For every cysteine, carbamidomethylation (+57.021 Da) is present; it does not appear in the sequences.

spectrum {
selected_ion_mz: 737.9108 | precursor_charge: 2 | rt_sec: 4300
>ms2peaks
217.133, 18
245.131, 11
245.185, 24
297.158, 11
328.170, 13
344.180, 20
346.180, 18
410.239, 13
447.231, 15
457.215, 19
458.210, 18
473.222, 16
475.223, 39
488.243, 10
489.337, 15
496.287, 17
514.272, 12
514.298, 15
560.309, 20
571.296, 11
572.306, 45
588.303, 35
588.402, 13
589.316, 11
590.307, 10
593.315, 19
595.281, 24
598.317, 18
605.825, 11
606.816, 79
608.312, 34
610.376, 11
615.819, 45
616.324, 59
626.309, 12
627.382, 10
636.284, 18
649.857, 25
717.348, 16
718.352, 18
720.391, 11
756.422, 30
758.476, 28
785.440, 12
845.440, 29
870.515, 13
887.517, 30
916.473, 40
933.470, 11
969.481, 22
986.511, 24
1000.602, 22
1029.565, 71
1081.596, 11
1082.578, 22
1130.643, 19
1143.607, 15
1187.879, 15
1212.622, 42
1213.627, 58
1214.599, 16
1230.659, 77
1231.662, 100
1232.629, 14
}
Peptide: MLTELEKALNSII (0.99)
Elemental formula: C65H115N15O21S; Precursor mass error: -2.9 ppm; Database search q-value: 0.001; Taxon: Homo sapiens; Neutral mass: 1473.807 Da; Peptide ends: one end was not made by the enzyme; Residues whose order the peaks leave open: M1-L2
Ions assigned:
217.13	a2+
245.13	b2+
245.19	y2+
328.17	b3-H2O+
344.18	internal LTE
346.18	b3+
457.22	b4-H2O+
473.22	internal TELE
475.22	b4+
560.31	a5+
572.31	b10++
588.30	b5+
606.82	b11-H2O++
615.82	b11++
616.32	b11++ iso1
717.35	b6+
758.48	y7+
845.44	b7+
887.52	y8+
916.47	b8+
1000.60	y9+
1029.57	b9+
1143.61	b10+
1212.62	b11-H2O+
1213.63	b11-NH3+

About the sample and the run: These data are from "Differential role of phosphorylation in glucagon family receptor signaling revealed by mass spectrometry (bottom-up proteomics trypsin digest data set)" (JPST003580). Sample source (organism): Homo sapiens. Sample details: strain: FreeStyle 293-F; material: cells; treatment: vehicle (DMSO); time: 10 min. Protease for the digest: trypsin.